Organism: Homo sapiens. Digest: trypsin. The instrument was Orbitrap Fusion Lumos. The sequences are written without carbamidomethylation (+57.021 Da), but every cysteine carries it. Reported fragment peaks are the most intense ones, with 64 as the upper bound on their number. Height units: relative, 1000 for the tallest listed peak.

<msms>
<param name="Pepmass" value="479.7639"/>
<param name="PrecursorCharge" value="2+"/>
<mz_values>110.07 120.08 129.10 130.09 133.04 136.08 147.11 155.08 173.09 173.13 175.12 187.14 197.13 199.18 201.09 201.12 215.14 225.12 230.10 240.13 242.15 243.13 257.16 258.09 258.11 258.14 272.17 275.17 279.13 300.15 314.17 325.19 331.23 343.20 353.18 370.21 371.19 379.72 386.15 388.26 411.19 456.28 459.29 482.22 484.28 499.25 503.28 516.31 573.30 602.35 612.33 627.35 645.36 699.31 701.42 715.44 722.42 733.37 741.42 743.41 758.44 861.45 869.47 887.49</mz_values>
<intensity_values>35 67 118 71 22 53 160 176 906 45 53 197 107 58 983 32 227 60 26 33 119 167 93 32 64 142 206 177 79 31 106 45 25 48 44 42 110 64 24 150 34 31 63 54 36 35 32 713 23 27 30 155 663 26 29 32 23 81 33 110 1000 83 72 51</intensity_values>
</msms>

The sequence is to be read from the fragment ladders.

The precursor ion at m/z 479.7639 carries charge 2+, so its neutral mass is 957.513 Da.

The y ions, taken from the C-terminus, build up from water plus a proton (19.018):
y1 147.11: +128.09 = K
y2 275.17: +128.06 = Q
y3 388.26: +113.09 = L/I
y4 459.29: +71.03 = A
y5 516.31: +57.02 = G
y6 645.36: +129.05 = E
y7 758.44: +113.08 = L/I
y8 887.49: +129.05 = E
Taking the last y ion from MH+ leaves 71.03 = A

b ions: N-terminus first, starting mass one proton (1.007):
b2 201.09: +200.08 = possibly A + E
b3 314.17: +113.08 = L/I

Result: AELEGALQK, 957.513 Da (calculated). Note that the steps do not separate L from I.

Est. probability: 0.99
Matched peaks: y7 758.44 | b2 201.09 | a2 173.09 | y5 516.31 | y6 645.36 | internal-EL-CO 215.14 | y2 275.17 | internal-EL 243.13 | y1 147.11 | y6-H2O 627.35 | y3 388.26 | y2-NH3 258.14 | internal-LQ 242.15 | y1-H2O 129.10 | internal-LEGA 371.19 | b3 314.17 | y2-H2O 257.16 | y8-H2O 869.47 | y1-NH3 130.09 | y7++ 379.72 | internal-EGA 258.11 | y4 459.29 | internal-EL-H2O 225.12 | b5-H2O 482.22 | y8 887.49 | internal-GALQ 370.21 | y7-NH3 741.42 | internal-LEG 300.15